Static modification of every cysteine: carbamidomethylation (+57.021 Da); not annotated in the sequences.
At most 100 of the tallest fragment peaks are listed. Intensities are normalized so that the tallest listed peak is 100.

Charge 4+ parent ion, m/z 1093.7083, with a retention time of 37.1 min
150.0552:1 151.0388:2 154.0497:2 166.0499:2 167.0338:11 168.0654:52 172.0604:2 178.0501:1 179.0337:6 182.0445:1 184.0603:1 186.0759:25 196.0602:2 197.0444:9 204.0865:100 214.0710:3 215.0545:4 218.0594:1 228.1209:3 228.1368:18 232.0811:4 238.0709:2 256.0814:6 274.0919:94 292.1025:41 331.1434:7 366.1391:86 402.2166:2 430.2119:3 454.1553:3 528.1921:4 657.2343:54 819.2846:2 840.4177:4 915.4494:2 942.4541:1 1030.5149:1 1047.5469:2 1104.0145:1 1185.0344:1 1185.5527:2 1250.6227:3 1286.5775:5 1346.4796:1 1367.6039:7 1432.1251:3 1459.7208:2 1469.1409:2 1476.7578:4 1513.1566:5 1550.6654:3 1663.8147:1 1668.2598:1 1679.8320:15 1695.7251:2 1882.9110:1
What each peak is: [(168.0654, "ox HexNAc-2H2O"), (186.0759, "ox HexNAc-H2O"), (204.0865, "ox HexNAc"), (218.0594, "b2"), (274.0919, "ox NeuAc-H2O"), (292.1025, "ox NeuAc"), (331.1434, "b3"), (366.1391, "ox HexHexNAc"), (402.2166, "a4"), (430.2119, "b4"), (528.1921, "ox Hex2HexNAc"), (657.2343, "ox HexHexNAcNeuAc"), (840.4177, "Y1++"), (1030.5149, "y9-NH3"), (1047.5469, "y9"), (1104.0145, "Y4++"), (1185.0344, "Y5++"), (1476.7578, "Y0"), (1679.8320, "Y1"), (1882.9110, "Y2")]
Candidate sequences:
- CGLVPVLAENYNK with an N-glycan of about 2895 Da, composition not settled (prob. 0.90)

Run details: The proteins had been digested by trypsin. Frag. method: HCD.